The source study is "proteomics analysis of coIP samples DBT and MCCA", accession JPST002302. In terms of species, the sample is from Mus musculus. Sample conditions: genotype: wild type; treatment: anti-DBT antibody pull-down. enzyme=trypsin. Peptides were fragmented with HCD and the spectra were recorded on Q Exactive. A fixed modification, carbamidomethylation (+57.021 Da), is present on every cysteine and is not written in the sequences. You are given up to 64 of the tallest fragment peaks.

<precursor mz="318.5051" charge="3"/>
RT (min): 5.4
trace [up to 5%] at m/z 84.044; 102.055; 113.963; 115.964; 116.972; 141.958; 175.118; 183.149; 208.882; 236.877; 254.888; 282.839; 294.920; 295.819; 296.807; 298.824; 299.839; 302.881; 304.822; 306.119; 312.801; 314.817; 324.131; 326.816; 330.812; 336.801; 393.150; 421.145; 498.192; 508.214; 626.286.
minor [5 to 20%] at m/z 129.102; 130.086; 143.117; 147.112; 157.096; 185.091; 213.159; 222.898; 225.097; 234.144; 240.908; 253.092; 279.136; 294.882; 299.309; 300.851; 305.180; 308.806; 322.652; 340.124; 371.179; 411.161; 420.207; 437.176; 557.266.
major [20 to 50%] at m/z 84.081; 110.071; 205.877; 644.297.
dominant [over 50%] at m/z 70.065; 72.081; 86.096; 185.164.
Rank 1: VLPSHDASK (0.99)
PTMs: none | Chemical formula: C41H68N12O14 | Calculated mass: 952.4978 Da | Precursor mass error: -4.5 ppm | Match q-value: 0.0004 | Precursor neutral mass: 952.493 Da
Interpreted peaks: y1 = 147.112; y2 = 234.144; y3 = 305.180; y4 = 420.207; y5 = 557.266; y5++ = 279.136; y6 = 644.297; y6++ = 322.652; y7++ = 371.179; b2 = 213.159; y1-H2O = 129.102; y1-NH3 = 130.086; y6-H2O = 626.286; a2 = 185.164; int PS-CO = 157.096; int PS = 185.091; int SH = 225.097; int HD = 253.092; int HDA = 324.131; int SHD = 340.124; int SHDA = 411.161; int PSHD = 437.176; int PSHDA = 508.214; Imm-P = 70.065; Imm-V = 72.081; Imm-K-NH3 = 84.081; Imm-L/I = 86.096; Imm-H = 110.071